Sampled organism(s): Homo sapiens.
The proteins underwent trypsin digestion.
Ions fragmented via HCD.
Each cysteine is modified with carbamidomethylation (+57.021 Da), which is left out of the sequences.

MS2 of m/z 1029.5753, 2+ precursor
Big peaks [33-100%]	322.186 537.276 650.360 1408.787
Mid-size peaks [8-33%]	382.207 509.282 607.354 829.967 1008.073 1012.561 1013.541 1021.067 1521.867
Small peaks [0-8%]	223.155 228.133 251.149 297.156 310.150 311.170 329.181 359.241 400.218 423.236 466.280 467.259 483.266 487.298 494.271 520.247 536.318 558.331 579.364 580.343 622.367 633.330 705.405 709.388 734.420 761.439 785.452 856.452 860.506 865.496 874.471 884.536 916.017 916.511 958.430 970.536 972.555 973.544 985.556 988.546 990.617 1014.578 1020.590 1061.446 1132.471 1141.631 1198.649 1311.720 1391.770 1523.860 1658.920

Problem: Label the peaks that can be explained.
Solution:
- y13, 1408.787
- b5, 537.276
- b6, 650.360
- internal-AHL, 322.186
- y14, 1521.867
- prec-NH3^2, 1021.067
- b4-H2O, 382.207
- y15^2, 829.967
- a5, 509.282
- y11, 1198.649
- a6, 622.367
- b3-H2O, 311.170
- internal-HL, 251.149
- y15, 1658.920
- b4, 400.218
- y18^2, 972.555
- y17^2+i, 916.511
- b3, 329.181
- y7, 785.452
- y16^2, 865.496
- y10, 1141.631
- y5, 558.331
- internal-LTAH, 423.236
- b8, 860.506
- y8, 884.536
- y17^2, 916.017
- y13-NH3, 1391.770
- y14^2, 761.439
- b2, 228.133
- y12, 1311.720
- y4, 487.298
- internal-HL-CO, 223.155
- internal-TAH, 310.150
- y3, 359.241

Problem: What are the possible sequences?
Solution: (+43.01)-ALTAHLPLGQEVNLAQLAR 99%